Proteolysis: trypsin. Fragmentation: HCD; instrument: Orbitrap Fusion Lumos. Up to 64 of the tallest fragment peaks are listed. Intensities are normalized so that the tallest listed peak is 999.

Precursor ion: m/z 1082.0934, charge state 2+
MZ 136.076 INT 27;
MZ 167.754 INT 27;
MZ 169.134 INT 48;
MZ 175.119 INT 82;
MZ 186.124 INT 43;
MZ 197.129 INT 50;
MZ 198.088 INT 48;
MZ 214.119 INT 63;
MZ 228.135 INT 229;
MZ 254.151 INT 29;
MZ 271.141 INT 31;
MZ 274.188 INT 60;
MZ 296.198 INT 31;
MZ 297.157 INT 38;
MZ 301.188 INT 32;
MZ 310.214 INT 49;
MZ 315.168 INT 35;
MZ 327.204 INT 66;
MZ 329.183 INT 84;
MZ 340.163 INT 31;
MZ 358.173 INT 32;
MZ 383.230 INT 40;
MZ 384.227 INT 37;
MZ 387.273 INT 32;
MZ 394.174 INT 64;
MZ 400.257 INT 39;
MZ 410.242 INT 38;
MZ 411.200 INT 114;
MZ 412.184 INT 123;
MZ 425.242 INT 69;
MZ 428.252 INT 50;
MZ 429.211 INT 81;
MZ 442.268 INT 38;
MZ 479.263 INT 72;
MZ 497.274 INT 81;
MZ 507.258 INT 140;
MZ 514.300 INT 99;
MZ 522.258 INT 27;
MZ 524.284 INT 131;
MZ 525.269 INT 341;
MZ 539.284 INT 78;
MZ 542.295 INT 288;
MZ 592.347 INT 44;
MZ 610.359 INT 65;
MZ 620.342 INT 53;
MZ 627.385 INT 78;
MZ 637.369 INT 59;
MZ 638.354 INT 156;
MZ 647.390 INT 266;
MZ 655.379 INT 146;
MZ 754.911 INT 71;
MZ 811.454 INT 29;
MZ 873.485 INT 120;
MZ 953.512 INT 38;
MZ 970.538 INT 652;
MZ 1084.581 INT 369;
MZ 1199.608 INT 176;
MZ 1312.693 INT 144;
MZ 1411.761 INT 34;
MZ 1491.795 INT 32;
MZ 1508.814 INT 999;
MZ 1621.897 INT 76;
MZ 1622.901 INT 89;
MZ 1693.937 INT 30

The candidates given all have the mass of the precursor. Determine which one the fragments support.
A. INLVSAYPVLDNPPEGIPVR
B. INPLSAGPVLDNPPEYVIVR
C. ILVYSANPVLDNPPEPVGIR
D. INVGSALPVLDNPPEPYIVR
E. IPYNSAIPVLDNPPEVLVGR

Choice D, INVGSALPVLDNPPEPYIVR.

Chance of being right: 99%
Peaks accounted for: {"y(13)": 1508.814, "y(8)": 970.538, "y(9)": 1084.581, "b(6)-NH3": 525.269, "b(6)": 542.295, "y(5)": 647.390, "b(2)": 228.135, "y(10)": 1199.608, "b(7)-NH3": 638.354, "b(7)": 655.379, "y(11)": 1312.693, "b(6)-H2O": 524.284, "y(7)": 873.485, "a(6)": 514.300, "y(14) M+1": 1622.901, "internal-GSAL": 329.183, "y(1)": 175.119, "internal-PVLDN": 539.284, "a(7)": 627.385, "y(14)": 1621.897, "y(13)++": 754.911, "internal-PVLD": 425.242, "b(3)": 327.204, "internal-NV": 214.119, "y(2)": 274.188, "b(7)-H2O": 637.369, "internal-PV": 197.129, "internal-LPV": 310.214, "internal-PV-CO": 169.134, "internal-NV-CO": 186.124, "y(8)-NH3": 953.512, "b(4)": 384.227, "internal-VGSA": 315.168, "y(12)": 1411.761, "y(3)": 387.273, "internal-NVGS": 358.173, "y(13)-NH3": 1491.795, "internal-NVG": 271.141, "y(14)++": 811.454, "immonium Y": 136.076}